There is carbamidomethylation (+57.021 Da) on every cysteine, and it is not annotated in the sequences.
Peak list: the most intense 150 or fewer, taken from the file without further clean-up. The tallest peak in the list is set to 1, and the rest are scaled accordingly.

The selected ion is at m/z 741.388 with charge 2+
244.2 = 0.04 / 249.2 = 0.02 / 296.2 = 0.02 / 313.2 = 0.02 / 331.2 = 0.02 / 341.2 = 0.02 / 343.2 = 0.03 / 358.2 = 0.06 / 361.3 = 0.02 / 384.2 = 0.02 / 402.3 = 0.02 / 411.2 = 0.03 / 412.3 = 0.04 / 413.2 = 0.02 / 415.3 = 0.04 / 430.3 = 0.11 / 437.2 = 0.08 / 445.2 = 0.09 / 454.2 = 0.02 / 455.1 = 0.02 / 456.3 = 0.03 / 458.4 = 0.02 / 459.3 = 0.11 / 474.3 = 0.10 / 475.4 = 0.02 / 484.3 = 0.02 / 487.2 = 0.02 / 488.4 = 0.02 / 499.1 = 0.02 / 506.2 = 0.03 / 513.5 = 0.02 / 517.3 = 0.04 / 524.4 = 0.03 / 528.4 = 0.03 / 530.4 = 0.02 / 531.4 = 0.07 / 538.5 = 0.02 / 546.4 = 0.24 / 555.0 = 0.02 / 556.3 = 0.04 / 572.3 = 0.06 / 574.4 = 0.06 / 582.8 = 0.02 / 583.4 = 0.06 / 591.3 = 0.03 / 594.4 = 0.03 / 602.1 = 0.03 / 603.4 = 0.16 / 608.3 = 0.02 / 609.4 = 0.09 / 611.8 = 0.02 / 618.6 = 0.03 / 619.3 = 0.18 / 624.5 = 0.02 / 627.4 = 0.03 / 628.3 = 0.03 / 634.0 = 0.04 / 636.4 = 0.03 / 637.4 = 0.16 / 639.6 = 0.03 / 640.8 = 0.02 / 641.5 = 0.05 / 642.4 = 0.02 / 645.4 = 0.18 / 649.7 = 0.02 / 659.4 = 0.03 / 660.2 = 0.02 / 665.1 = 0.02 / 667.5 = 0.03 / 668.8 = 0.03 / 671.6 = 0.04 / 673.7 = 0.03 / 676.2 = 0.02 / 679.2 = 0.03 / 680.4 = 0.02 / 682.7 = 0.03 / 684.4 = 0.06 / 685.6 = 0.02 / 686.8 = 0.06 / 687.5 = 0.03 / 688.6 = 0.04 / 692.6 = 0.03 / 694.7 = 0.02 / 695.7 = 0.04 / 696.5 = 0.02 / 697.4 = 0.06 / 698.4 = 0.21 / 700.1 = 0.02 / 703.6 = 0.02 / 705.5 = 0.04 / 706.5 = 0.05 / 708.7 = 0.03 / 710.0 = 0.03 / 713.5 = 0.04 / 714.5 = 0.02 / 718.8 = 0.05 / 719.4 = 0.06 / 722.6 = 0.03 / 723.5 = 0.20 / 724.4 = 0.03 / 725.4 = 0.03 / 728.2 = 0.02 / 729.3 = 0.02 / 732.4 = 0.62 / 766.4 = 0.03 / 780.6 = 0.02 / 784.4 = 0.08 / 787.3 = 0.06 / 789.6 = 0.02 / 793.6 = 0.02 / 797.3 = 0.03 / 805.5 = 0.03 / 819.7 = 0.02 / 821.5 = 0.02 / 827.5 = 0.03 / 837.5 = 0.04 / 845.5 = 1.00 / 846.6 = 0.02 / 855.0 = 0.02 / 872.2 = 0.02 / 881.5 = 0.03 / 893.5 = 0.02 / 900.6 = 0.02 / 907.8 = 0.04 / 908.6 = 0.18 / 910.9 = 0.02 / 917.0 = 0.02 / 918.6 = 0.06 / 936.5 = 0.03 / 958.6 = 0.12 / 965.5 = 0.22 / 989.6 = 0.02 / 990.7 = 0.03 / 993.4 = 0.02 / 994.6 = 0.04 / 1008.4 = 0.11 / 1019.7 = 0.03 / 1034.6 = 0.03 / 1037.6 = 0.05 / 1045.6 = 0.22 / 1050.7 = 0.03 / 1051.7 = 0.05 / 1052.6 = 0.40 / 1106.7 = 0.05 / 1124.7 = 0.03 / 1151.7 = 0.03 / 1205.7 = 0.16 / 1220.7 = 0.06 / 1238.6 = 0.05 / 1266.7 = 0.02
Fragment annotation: y2 +PK = 244.2, y4 +SN = 445.2, y5 +T = 546.4, y6 +V = 645.4, y8 +IS = 845.5, y9 +I = 958.6, y10 +S = 1045.6, y11 +C = 1205.7, y11^2 = 603.4, b3 +YLC = 437.2, b5 +SI = 637.4, b7 +IS = 837.5, b8 +V = 936.5, b9 +T = 1037.6, b10 +S = 1124.7, b11 +N = 1238.6, y5-H2O = 528.4, y6-H2O = 627.4, y6-NH3 = 628.3, y8-H2O = 827.5, b4-H2O = 506.2, b5-H2O = 619.3, b11-H2O = 1220.7, a2 = 249.2, a5 = 609.4, y8 isotope = 846.6
Call: YLCSIISVTSNPK
Reliability: very high
Chemical formula: C65H108N16O21S
Calculated mass: 1480.7596 Da
Intensity explained: 35%
Bonds covered: 9 of 12
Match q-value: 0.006
Taxon: Staphylococcus aureus
Measured neutral mass: 1480.761 Da
Stretches of unproven order: Y1-L2, I6-S7, P12-K13

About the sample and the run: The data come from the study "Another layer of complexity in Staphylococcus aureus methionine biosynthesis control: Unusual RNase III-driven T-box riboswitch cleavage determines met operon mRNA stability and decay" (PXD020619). In terms of species, the sample is from Staphylococcus aureus subsp. aureus str. Newman. The protease used was trypsin. Precursors were fragmented using CID. Fragment m/z values are accurate only to about 0.5.